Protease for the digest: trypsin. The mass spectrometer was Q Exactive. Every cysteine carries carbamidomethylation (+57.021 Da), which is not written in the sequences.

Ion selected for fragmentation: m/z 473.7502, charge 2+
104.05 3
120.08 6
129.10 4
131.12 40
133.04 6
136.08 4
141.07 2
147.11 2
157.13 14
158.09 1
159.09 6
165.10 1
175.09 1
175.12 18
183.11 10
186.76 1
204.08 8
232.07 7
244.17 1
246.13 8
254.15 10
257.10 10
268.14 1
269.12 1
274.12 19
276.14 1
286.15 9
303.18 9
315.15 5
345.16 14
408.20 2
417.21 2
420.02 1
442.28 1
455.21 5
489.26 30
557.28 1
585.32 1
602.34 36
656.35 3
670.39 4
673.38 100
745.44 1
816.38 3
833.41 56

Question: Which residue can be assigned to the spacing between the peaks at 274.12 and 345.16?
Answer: The gap equals 71.04 and corresponds to alanine (A), which has a residue mass of 71.04.

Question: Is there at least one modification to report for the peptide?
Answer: No, none.

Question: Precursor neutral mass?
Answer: 945.486 Da, obtained as 2 × (m/z − 1.00728).

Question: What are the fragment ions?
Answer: Imm-C(cam) 133.04 | y1-17 158.09 | Imm-W 159.09 | y1 175.12 | int. CA-28 204.08 | int. CA 232.07 | a2 246.13 | b2 274.12 | y2-17 286.15 | y2 303.18 | int. WQ 315.15 | b3 345.16 | y6(2+) 417.21 | y3 489.26 | y4-17 585.32 | y4 602.34 | y5-17 656.35 | y5 673.38 | y6-17 816.38 | y6 833.41

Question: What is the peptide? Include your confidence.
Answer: LCALWQR (very high, 99%)

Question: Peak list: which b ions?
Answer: b2 and b3.

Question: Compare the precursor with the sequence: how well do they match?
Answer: +0.4 ppm, based on a calculated m/z of 473.7500.

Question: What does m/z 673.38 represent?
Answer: Peak m/z 673.38 -> y5: the last 5 residues (ALWQR), charge 1+.